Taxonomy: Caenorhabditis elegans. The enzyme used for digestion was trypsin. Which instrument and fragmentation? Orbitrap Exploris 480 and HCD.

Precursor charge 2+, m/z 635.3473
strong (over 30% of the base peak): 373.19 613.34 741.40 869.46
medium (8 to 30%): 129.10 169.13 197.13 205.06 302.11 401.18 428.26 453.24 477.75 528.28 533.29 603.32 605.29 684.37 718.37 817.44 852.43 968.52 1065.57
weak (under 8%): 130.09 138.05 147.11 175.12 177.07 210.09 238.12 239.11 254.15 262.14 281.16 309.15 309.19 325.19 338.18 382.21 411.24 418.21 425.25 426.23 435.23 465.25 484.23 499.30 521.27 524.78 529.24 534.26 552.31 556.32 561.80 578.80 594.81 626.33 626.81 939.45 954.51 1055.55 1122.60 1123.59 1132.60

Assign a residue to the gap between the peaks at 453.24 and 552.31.
gap=99.07; residue=valine (V); residue mass=99.07

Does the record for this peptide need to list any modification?
No modification to report.

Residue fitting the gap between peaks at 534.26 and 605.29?
The distance between the peaks is 71.03, which fits the residue mass of alanine (A), 71.04.

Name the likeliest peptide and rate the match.
ITTHVLASGGADK [good]

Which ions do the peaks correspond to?
y8 = 718.37 | y9 = 817.44 | y10^2+ = 477.75 | y1-H2O = 129.10 | b2-H2O = 197.13 | y11^2+ = 528.28 | y7 = 605.29 | b4 = 453.24 | parent-H2O^2+ = 626.33 | y12^2+ = 578.80 | b5 = 552.31 | b4-H2O = 435.23 | y2 = 262.14 | y11 = 1055.55 | y1 = 147.11 | y10 = 954.51 | internal THV = 338.18 | y6 = 534.26 | a4 = 425.25 | b12 = 1123.59 | y1-NH3 = 130.09

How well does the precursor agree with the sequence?
The deviation from the calculated m/z of 635.3435 is +6.0 ppm.